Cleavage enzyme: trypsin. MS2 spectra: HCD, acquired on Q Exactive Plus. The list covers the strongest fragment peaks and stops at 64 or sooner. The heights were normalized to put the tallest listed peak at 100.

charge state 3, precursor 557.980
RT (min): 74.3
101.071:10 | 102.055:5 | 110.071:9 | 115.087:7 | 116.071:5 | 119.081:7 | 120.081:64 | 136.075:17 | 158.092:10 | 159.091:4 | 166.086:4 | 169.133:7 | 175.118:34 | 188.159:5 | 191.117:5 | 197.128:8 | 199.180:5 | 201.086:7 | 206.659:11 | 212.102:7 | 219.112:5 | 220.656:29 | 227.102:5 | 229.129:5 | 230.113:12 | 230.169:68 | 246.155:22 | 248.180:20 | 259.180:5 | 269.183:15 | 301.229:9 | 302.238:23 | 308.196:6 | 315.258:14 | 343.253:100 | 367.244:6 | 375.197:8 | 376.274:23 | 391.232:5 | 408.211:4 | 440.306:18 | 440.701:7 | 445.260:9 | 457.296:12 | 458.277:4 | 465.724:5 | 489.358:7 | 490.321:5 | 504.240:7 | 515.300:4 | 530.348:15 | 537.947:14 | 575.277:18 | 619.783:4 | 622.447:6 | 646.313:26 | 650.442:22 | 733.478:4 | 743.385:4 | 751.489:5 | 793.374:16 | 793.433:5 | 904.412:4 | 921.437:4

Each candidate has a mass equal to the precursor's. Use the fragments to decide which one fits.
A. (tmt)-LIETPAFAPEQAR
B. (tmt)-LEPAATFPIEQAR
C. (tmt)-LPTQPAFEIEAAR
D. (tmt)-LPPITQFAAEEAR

Which one? D, (tmt)-LPPITQFAAEEAR.

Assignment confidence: 99%
Marked peaks:
y1+	175.12
y2+	246.16
y3+	375.20
y4+	504.24
y5+	575.28
y6+	646.31
y7+	793.37
y8+	921.44
b1+	343.25
b2+	440.31
b4+	650.44
b5+	751.49
y1-NH3+	158.09
y2-NH3+	229.13
y8-NH3+	904.41
b5-H2O+	733.48
a1+	315.26
a4+	622.45
FA-CO internal	191.12
AE internal	201.09
TQ-H2O internal	212.10
FA internal	219.11
TQ internal	230.11
PPI internal	308.20
imm(Q)	101.07
imm(E)	102.06
imm(F)	120.08
tag ion	230.17